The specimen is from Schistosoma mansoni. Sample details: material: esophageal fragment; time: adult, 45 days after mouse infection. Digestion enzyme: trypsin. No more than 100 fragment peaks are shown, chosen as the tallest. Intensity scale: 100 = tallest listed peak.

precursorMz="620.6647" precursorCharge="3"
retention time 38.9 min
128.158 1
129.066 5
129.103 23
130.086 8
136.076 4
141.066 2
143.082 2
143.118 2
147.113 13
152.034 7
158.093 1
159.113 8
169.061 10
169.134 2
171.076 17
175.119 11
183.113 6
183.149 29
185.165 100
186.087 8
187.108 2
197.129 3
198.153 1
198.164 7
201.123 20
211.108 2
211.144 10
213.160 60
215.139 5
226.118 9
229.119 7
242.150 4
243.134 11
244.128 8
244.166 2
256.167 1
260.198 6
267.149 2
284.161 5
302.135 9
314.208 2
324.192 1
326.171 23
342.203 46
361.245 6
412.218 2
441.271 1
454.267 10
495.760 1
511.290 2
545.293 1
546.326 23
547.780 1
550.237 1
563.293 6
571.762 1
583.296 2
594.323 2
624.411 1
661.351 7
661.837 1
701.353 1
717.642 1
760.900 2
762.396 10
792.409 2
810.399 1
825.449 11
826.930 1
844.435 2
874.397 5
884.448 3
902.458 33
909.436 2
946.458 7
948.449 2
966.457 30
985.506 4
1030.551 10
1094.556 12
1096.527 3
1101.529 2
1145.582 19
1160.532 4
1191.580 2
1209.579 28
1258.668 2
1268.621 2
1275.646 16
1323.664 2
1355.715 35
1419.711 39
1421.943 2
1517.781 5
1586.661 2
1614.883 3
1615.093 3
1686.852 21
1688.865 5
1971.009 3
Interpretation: VIEVPIDKGM[+15.9949]TDGQTIK (99%)
Formula: C80H138N20O28S | Theoretical neutral mass: 1858.9710 Da | Mass error: +0.7 ppm | Explained intensity: 73% | Cleavages seen: 14 of 16 | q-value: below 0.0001 | From protein: Putative hsp40, subfamily A, members 1,2,4 (G4V805) | Position in protein: 207-223 | Order not shown by the fragments: V1-I2, G13-Q14
Peak labels: 147.113 (y1); 260.198 (y2); 361.245 (y3); 546.326 (y5); 661.351 (y6); 762.396 (y7); 909.436 (y8); 966.457 (y9); 1094.556 (y10); 547.780 (y10(2+)); 1209.579 (y11); 661.837 (y12(2+)); 1419.711 (y13); 213.160 (b2); 342.203 (b3); 441.271 (b4); 129.103 (y1-18); 130.086 (y1-17); 902.458 (y9-64); 948.449 (y9-18); 1030.551 (y10-64); 1145.582 (y11-64); 1258.668 (y12-64); 1355.715 (y13-64); 701.353 (y13-18(2+)); 324.192 (b3-18); 185.165 (a2); 314.208 (a3); 158.093 (internal GQ-28); 169.134 (internal VP-28); 183.149 (internal PI-28); 186.087 (internal GQ); 197.129 (internal VP); 201.123 (internal EV-28); 211.108 (internal EV-18); 211.144 (internal PI); 215.139 (internal TI); 229.119 (internal EV); 243.134 (internal IE); 244.128 (internal DK); 326.171 (internal EVP); 454.267 (internal PIDK); 511.290 (internal PIDKG)